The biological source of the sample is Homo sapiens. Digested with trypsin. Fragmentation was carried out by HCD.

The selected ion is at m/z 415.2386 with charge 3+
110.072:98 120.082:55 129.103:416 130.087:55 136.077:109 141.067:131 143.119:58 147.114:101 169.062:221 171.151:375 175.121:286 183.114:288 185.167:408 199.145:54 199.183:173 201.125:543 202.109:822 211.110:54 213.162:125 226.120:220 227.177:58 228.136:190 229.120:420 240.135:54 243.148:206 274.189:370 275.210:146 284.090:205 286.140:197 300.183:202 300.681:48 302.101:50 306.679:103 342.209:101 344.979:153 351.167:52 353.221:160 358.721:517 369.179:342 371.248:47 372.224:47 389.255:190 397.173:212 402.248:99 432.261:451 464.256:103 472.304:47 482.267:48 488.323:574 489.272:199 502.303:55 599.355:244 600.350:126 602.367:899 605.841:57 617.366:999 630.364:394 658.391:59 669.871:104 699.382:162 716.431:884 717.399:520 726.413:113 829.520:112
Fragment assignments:
m/z 147.114: y1
m/z 275.210: y2
m/z 389.255: y3
m/z 488.323: y4
m/z 617.366: y5
m/z 716.431: y6
m/z 358.721: y6++
m/z 829.520: y7
m/z 302.101: b3
m/z 129.103: y1-H2O
m/z 130.087: y1-NH3
m/z 372.224: y3-NH3
m/z 599.355: y5-H2O
m/z 300.183: y5-H2O++
m/z 169.062: b2-H2O
m/z 284.090: b3-H2O
m/z 397.173: b4-H2O
m/z 286.140: internal-GDL
ID: EGDLIVEVNKK
Estimated confidence: 99%
PTMs: none | Theoretical neutral mass: 1242.6820 Da | Mass error: +9.6 ppm | Backbone bonds with an ion: 8 of 10 | Species: Homo sapiens | Measured neutral mass: 1242.694 Da